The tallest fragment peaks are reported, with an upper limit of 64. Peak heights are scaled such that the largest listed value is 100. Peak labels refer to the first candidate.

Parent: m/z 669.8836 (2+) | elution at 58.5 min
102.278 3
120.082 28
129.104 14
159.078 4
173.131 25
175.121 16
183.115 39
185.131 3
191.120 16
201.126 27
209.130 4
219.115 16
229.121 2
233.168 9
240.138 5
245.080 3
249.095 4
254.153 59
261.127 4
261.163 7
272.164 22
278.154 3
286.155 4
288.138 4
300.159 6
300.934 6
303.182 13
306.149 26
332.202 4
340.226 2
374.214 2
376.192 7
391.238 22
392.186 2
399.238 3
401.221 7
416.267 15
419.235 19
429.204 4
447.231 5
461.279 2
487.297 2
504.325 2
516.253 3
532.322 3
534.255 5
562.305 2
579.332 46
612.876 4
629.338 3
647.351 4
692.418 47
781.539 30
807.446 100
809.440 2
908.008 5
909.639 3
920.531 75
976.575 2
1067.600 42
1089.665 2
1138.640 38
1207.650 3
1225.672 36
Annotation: y1+ 175.121; y2+ 303.182; y3+ 416.267; y4+ 579.332; y5+ 692.418; y6+ 807.446; y7+ 920.531; y8+ 1067.600; y9+ 1138.640; y10+ 1225.672; b2+ 201.126; b3+ 272.164; b4+ 419.235; b5+ 532.322; b6+ 647.351; y2-NH3+ 286.155; y3-NH3+ 399.238; y4-NH3+ 562.305; b2-H2O+ 183.115; b3-H2O+ 254.153; b4-H2O+ 401.221; b6-H2O+ 629.338; a2+ 173.131; a4+ 391.238; a5+ 504.325; int(SA) 159.078; int(AF-CO) 191.120; int(AF) 219.115; int(LD) 229.121; int(FL-CO) 233.168; int(FL) 261.163; int(SAF-H2O) 288.138; int(SAF) 306.149; int(AFL) 332.202; int(FLD) 376.192; int(DIY) 392.186; int(AFLD) 447.231; imm(F) 120.082
Best candidate: ISAFLDIYIQR
Chance of being right: 0.99
Mods: none | Elemental formula: C63H99N15O17 | Calculated mass: 1337.7343 Da | Precursor mass error: +13.7 ppm | Share of listed intensity explained: 86% | Backbone bonds with an ion: 10 of 10 | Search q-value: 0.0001

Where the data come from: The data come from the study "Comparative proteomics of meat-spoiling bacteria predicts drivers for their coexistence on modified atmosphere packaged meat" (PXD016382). The sample was digested using trypsin. Instrument: Q Exactive HF-X, HCD.